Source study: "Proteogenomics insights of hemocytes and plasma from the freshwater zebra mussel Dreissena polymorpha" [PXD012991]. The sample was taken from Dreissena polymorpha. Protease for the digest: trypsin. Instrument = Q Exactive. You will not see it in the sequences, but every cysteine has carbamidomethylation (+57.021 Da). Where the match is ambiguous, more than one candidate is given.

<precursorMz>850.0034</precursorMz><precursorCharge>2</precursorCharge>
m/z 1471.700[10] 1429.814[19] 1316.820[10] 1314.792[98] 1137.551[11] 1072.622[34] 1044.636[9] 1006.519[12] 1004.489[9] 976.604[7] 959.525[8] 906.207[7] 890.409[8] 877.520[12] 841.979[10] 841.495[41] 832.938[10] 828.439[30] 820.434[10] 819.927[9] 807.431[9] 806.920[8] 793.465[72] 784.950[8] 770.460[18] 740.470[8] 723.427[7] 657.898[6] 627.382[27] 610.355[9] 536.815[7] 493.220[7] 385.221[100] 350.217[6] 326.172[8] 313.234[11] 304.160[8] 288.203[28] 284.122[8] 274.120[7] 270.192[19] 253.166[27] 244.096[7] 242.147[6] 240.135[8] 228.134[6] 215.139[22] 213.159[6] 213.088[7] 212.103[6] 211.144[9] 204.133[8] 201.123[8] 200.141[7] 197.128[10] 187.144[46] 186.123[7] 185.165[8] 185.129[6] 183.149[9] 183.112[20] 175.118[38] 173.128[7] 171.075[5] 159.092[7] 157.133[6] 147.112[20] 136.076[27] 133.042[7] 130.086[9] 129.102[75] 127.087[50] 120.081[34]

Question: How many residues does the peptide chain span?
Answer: Residue count: 14.

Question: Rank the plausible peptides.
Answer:
1) LRDPLQVHLPIREL [98%]

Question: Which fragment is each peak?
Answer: 385.221 [b3], 1314.792 [y11], 793.465 [y13 2+], 841.495 [precursor-NH3 2+], 1072.622 [b9], 253.166 [b2-NH3], 627.382 [y5], 270.192 [b2], 1429.814 [y12], 877.520 [y7], 610.355 [y5-NH3], 183.149 [int(PL-CO)], 211.144 [int(PL)], 1044.636 [a9], 959.525 [b8], 740.470 [y6], 326.172 [int(DPL)], 784.950 [y13-NH3 2+], 976.604 [y8], 200.141 [int(QV-CO)], 723.427 [b6], 536.815 [b9 2+], 213.088 [int(DP)], 350.217 [int(VHL)], 657.898 [y11 2+], 228.134 [int(QV)], 242.147 [int(LQ)]

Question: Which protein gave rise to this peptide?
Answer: Calcium uniporter protein (DPMN_035706, A0A9D4RN81), residues 317 to 330.

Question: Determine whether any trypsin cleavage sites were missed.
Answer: Yes; the enzyme missed 2, after R2 and R12.

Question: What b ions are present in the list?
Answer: b2, b3, b6, b8 and b9.